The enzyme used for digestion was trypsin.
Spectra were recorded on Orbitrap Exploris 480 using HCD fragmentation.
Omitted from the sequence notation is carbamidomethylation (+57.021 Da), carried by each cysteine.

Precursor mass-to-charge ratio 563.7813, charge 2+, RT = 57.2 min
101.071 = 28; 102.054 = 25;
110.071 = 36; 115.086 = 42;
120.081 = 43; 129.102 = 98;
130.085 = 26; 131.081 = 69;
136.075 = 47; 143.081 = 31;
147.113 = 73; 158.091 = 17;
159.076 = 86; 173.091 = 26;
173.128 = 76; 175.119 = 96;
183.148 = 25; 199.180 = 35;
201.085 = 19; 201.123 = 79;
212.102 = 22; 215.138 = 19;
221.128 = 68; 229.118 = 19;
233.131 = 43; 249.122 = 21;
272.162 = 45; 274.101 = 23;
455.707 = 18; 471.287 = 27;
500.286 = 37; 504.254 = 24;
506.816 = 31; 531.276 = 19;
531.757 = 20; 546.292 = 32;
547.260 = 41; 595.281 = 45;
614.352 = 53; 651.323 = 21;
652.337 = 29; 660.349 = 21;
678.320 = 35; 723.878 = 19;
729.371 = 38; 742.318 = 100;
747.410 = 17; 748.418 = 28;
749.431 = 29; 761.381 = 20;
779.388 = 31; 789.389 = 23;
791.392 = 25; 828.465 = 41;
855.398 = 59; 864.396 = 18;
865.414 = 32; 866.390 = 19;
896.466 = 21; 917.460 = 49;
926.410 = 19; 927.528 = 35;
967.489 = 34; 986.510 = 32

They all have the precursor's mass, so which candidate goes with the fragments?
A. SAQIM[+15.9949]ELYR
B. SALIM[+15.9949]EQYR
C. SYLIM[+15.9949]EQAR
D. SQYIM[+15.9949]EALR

B, that is, SALIM[+15.9949]EQYR.

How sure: high
Peak assignments:
- 101.071: Imm-Q
- 102.054: Imm-E
- 131.081: a2
- 136.075: Imm-Y
- 158.091: y1-NH3
- 159.076: b2
- 175.119: y1
- 272.162: b3
- 595.281: y4
- 678.320: y5-CH4SO
- 742.318: y5
- 761.381: a7
- 789.389: b7
- 855.398: y6